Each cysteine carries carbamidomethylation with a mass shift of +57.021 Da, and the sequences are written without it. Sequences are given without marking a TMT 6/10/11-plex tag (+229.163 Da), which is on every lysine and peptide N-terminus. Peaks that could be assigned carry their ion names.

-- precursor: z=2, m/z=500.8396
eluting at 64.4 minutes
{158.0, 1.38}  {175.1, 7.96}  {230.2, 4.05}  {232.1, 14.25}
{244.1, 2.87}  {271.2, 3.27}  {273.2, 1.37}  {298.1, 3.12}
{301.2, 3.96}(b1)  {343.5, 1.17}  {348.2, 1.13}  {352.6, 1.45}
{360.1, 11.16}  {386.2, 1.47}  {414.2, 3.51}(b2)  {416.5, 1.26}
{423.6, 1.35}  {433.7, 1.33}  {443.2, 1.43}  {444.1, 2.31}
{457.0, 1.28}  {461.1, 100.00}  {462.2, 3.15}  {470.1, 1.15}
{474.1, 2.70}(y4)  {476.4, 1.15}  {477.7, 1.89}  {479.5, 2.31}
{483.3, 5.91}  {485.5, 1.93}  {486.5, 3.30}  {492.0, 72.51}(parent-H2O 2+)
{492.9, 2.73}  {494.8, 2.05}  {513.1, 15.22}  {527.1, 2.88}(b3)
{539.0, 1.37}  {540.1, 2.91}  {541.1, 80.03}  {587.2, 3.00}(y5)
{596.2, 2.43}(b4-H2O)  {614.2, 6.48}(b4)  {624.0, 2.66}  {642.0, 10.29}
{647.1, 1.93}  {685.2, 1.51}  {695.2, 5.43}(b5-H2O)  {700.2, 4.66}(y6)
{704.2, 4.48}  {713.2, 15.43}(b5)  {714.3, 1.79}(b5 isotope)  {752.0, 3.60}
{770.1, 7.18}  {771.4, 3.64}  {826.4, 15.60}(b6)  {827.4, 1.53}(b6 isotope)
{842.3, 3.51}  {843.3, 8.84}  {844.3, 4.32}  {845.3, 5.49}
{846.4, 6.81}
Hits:
1. ALLSVLR (high, 98%)
Modified residues: only the fixed ones | Formula: C43[13C]4H86N11[15N]O11 | Theoretical neutral mass: 999.6644 Da | Error: +0.3 ppm | From protein: WD repeat and FYVE domain-containing protein 3 (Wdfy3, Q6VNB8) | Position in protein: 630-636 | Neutral mass: 999.665 Da | Residues whose order the peaks leave open: none

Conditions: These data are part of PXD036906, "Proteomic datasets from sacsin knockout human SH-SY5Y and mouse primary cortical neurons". The material is from Mus musculus. The peptides result from digestion with trypsin. The experiment used CID for fragmentation. Expect fragment mass errors of up to 0.5 m/z.